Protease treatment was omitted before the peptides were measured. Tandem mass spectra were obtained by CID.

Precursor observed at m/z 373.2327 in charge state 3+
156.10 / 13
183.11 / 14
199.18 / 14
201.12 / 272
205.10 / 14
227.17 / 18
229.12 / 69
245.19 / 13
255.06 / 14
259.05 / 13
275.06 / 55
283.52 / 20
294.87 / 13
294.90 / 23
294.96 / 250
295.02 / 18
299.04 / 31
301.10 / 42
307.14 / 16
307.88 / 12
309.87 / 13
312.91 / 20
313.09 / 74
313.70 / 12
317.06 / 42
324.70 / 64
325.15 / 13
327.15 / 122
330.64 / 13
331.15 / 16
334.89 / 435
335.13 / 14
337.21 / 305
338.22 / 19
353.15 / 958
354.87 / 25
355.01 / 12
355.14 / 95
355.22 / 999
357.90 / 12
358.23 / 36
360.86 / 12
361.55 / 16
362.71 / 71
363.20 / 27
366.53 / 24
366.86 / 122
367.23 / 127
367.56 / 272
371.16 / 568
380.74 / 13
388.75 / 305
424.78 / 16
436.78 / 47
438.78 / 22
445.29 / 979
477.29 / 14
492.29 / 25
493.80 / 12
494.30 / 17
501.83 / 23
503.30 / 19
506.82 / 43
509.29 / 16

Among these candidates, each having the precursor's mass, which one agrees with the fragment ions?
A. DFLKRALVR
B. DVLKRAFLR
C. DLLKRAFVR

The answer is DLLKRAFVR, option C. Matched fragment ions of the b and y series: 1 for A, 1 for B and 7 for C.

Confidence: firm, 99%
Interpreted peaks: 201.12 -> a2, 229.12 -> b2, 313.70 -> b5^2, 324.70 -> y5^2, 334.89 -> y8^3, 367.23 -> precursor-H2O^3, 367.56 -> precursor-NH3^3, 388.75 -> y6^2, 436.78 -> y7-NH3^2, 445.29 -> y7^2, 492.29 -> y4, 501.83 -> y8^2